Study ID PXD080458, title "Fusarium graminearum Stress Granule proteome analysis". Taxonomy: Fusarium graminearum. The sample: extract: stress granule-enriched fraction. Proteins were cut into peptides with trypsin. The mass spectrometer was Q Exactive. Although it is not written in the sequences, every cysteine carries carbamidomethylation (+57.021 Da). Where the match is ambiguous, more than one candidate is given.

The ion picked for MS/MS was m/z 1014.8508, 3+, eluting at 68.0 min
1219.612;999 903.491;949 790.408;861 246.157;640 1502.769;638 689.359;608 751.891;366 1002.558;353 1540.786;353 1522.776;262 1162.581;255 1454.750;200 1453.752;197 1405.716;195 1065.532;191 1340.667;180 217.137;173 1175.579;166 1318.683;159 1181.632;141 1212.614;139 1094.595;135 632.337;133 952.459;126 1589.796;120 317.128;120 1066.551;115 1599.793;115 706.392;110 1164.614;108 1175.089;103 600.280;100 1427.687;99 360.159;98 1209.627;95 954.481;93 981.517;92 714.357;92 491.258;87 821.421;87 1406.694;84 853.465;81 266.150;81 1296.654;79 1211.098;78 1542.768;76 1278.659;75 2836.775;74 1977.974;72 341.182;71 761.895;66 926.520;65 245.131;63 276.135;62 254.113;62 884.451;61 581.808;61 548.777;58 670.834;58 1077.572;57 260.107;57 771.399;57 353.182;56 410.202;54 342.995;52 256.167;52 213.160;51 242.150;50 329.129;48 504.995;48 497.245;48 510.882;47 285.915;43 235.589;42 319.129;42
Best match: LMDPASVTHIFQLSPSVGCVITGSIADAR - confident, 99%
Formula: C132H216N36O42S2; Theoretical neutral mass: 3041.5314 Da; Precursor mass error: -0.3 ppm; Cleavages seen: 19 of 28; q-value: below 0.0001; Source protein: Proteasome alpha-type subunits domain-containing protein (FUG_LOCUS35036, A0A2H3FFK4); Taxon: Gibberella zeae; Measured neutral mass: 3041.531 Da; Residues whose order the peaks leave open: L1-M2, P4-V7, T8-H9, S24-D27, A28-R29
Fragment assignments:
246.16 → y2
632.34 → y6
689.36 → y7
790.41 → y8
903.49 → y9
1002.56 → y10
1162.58 → y11
1219.61 → y12
1318.68 → y13
1405.72 → y14
1502.77 → y15
751.89 → y15^2+
1589.80 → y16
245.13 → b2
360.16 → b3
714.36 → b7
952.46 → b9
1065.53 → b10
1212.61 → b11
1340.67 → b12
670.83 → b12^2+
1453.75 → b13
1540.79 → b14
1522.78 → b14-18
761.90 → b14-18^2+
217.14 → a2
213.16 → internal VI
242.15 → internal QL
260.11 → internal CV
276.14 → internal FQ
317.13 → internal VGC
341.18 → internal PSVG
600.28 → internal PSVGCV
1454.75 → b13 isotope